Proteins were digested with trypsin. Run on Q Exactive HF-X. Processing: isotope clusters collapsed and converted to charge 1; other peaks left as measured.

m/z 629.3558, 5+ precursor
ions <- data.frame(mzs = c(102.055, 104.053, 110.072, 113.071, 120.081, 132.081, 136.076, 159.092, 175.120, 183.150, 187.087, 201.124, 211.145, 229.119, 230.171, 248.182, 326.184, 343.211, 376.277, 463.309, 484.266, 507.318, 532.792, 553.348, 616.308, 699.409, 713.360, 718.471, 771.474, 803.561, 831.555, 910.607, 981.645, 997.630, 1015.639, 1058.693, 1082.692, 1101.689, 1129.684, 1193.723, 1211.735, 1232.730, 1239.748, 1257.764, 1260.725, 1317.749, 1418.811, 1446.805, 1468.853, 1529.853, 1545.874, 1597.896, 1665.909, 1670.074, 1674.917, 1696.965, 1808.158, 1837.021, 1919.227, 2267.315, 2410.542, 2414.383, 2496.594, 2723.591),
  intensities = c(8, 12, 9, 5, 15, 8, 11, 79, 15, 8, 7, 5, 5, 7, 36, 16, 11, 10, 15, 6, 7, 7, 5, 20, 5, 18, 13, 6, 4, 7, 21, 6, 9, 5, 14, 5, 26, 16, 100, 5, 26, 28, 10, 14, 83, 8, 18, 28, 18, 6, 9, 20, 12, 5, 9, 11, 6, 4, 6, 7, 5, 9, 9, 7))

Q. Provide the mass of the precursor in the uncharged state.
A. A neutral mass of 3141.743 Da follows from (m/z − 1.00728) × 5.

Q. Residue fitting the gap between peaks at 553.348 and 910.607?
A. The difference is 357.259, which corresponds to lysine (K) with a TMT 6/10/11-plex tag, residue mass 357.258.

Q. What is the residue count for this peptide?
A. 21 residues.

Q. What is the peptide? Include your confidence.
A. (tmt)-MK(tmt)IPSNMWVEAWETAK(tmt)PIPAR
Estimated probability: 99%

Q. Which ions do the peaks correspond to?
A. {"immonium E": 102.055, "immonium M": 104.053, "immonium W": 159.092, "y1": 175.120, "internal IP-CO": 183.150, "internal VE-CO": 201.124, "internal IP": 211.145, "internal VE": 229.119, "whole tag": 230.171, "y3-NH3": 326.184, "y3": 343.211, "y5": 553.348, "y10++": 699.409, "b2": 718.471, "a3": 803.561, "b3": 831.555, "y6": 910.607, "y7": 981.645, "b5-H2O": 997.630, "b5": 1015.639, "y8": 1082.692, "a6": 1101.689, "b6": 1129.684, "y9-H2O": 1193.723, "y9": 1211.735, "a7": 1232.730, "b7": 1260.725, "a8": 1418.811, "b8": 1446.805, "y11": 1468.853, "b9": 1545.874, "y12": 1597.896, "b10": 1674.917, "y13": 1696.965}

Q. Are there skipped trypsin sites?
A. 1, C-terminal to K2.

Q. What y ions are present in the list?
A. y1, y3, y5, y6, y7, y8, y9, y10, y11, y12 and y13.

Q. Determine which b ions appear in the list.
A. b2, b3, b5, b6, b7, b8, b9 and b10.

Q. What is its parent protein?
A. Rab3 GTPase-activating protein catalytic subunit (RAB3GAP1, Q15042), residues 729 to 749.